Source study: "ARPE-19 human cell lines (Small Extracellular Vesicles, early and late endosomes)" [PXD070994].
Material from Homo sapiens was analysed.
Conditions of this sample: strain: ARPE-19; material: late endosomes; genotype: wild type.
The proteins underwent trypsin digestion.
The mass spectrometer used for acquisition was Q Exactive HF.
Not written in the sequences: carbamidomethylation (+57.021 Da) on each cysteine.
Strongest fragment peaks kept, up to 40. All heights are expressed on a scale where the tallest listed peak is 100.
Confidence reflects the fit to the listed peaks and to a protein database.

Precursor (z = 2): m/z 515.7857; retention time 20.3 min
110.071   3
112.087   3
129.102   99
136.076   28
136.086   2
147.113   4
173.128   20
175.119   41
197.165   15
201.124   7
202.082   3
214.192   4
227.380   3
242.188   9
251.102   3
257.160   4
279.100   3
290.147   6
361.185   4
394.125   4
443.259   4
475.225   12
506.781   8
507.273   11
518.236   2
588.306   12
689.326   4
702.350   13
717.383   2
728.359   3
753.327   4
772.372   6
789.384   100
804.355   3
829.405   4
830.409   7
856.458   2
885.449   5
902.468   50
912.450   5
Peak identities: 789.384 [y7] | 902.468 [y8] | 175.119 [y1] | 173.128 [internal-LS-CO] | 702.350 [y6] | 475.225 [y4] | 588.306 [y5] | 507.273 [prec-NH3²⁺] | 242.188 [b2] | 506.781 [prec-H2O²⁺] | 201.124 [internal-LS] | 772.372 [y7-NH3] | 290.147 [y2] | 885.449 [y8-NH3] | 214.192 [a2] | 443.259 [b4] | 361.185 [y3] | 202.082 [internal-SN] | 112.087 [imm. R-NH3] | 856.458 [b8]
Shortlist:
1. KLSNLNADR 0.99
Modified residues: none
Formula: C42H75N15O15
Precursor error: +0.1 ppm
Explained intensity: 61%
Cleavages seen: 8 of 8
Order not shown by the fragments: none